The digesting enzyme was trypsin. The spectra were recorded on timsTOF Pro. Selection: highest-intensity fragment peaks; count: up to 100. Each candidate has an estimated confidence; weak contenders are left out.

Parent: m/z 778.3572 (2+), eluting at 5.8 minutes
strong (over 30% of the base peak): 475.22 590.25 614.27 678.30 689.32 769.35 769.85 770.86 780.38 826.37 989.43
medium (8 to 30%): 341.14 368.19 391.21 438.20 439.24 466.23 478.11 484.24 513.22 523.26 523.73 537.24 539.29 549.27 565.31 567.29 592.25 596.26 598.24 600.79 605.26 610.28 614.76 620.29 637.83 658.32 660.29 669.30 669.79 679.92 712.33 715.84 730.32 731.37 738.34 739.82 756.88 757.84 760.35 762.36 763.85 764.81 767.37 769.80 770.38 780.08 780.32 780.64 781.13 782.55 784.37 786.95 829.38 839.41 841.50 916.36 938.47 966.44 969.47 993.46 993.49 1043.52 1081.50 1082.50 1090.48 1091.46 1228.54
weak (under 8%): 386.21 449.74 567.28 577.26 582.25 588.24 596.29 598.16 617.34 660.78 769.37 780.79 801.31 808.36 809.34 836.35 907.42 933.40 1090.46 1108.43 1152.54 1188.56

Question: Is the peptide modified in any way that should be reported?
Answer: No, nothing to report.

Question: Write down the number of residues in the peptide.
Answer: A total of 13 residues.

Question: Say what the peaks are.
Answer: y4 = 475.22, y5 +D = 590.25, y6 +V = 689.32, y7 +H = 826.37, y8 +Y = 989.43, y9 +T = 1090.48, y10(2+) +H = 614.27, y11(2+) +Q = 678.30, b4 = 466.23, b5 +T = 567.29, b9 = 1081.50, b10 +A = 1152.54, y7-H2O = 808.36, y7-NH3 = 809.34, y9-NH3(2+) = 537.24, y10-H2O(2+) = 605.26, y11-H2O(2+) = 669.30, y11-NH3(2+) = 669.79, b5-H2O = 549.27, b6-H2O = 712.33, a5 = 539.29, parent-H2O(2+) = 769.35, parent-NH3(2+) = 769.85, b9+i = 1082.50

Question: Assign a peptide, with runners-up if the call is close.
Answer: SIQHTYHVDANDR
Confidence: 0.99

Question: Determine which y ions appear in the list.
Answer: y4, y5, y6, y7, y8, y9, y10 and y11.